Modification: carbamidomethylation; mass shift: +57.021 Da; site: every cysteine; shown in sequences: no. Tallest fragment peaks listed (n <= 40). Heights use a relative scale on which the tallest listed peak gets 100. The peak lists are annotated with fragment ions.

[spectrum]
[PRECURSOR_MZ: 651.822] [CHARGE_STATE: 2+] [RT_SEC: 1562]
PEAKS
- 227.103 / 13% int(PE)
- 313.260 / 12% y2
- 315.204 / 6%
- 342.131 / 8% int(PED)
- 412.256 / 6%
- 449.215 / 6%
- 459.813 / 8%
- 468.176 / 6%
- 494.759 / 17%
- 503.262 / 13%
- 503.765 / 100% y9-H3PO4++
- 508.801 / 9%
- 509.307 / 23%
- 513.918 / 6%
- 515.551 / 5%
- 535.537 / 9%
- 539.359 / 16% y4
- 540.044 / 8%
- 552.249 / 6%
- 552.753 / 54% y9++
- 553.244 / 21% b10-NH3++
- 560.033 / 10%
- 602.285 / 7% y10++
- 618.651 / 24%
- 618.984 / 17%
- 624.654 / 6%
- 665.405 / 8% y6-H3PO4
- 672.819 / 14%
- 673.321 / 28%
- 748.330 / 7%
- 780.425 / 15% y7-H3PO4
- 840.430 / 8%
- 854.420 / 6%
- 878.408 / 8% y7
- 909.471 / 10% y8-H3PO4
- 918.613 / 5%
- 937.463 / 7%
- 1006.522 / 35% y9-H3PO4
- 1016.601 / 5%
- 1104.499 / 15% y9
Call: VVPEDGS(ph)PEK(+4)R(+6) [0.99]
Monoisotopic mass: 1301.6262 Da | Bonds covered: 5 of 10 | Residues the ladder does not order: P3-E4, D5-S7, P8-E9, K10-R11

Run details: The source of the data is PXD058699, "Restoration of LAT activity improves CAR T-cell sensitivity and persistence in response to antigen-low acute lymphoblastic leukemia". The specimen is from Homo sapiens. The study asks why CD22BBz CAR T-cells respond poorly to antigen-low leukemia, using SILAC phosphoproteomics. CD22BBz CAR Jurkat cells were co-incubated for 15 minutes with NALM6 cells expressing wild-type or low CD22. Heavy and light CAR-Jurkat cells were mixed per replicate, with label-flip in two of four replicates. The proteins had been digested by trypsin. Fragmentation by HCD; spectra measured on Q Exactive HF-X.